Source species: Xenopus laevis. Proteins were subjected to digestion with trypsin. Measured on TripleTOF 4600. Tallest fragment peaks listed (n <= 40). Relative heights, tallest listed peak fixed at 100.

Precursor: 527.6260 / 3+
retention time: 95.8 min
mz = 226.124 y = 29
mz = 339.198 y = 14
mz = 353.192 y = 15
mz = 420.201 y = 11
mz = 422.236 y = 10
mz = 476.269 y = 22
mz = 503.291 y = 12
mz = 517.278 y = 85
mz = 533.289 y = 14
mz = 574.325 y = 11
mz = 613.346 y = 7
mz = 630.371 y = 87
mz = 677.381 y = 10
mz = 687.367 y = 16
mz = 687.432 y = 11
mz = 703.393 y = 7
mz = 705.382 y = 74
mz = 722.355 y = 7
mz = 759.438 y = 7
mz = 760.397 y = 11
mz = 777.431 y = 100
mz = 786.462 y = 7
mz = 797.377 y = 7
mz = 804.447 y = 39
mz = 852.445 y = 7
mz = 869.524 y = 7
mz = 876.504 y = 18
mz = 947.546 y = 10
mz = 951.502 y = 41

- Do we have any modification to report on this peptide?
  None.

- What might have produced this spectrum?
  GHPQITAVFLNVER
Match probability: 0.99

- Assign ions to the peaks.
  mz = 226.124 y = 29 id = ?
mz = 339.198 y = 14 id = ?
mz = 353.192 y = 15 id = b7^2
mz = 420.201 y = 11 id = b4
mz = 422.236 y = 10 id = ?
mz = 476.269 y = 22 id = b9^2
mz = 503.291 y = 12 id = ?
mz = 517.278 y = 85 id = y4
mz = 533.289 y = 14 id = b5
mz = 574.325 y = 11 id = ?
mz = 613.346 y = 7 id = y5-NH3
mz = 630.371 y = 87 id = y5
mz = 677.381 y = 10 id = a7
mz = 687.367 y = 16 id = b7-H2O
mz = 687.432 y = 11 id = ?
mz = 703.393 y = 7 id = ?
mz = 705.382 y = 74 id = b7
mz = 722.355 y = 7 id = ?
mz = 759.438 y = 7 id = ?
mz = 760.397 y = 11 id = y6-NH3
mz = 777.431 y = 100 id = y6
mz = 786.462 y = 7 id = ?
mz = 797.377 y = 7 id = ?
mz = 804.447 y = 39 id = b8
mz = 852.445 y = 7 id = ?
mz = 869.524 y = 7 id = ?
mz = 876.504 y = 18 id = y7
mz = 947.546 y = 10 id = y8
mz = 951.502 y = 41 id = b9

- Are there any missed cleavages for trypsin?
  There are none.

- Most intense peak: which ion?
  The peak at m/z 777.431 is assigned to y6, which represents the last 6 residues (FLNVER), charge 1+.

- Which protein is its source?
  Putative GTP-binding protein 6 (gtpbp6, Q6DCC6), residues 177 to 190 (not unique: other genes encoding it, 1).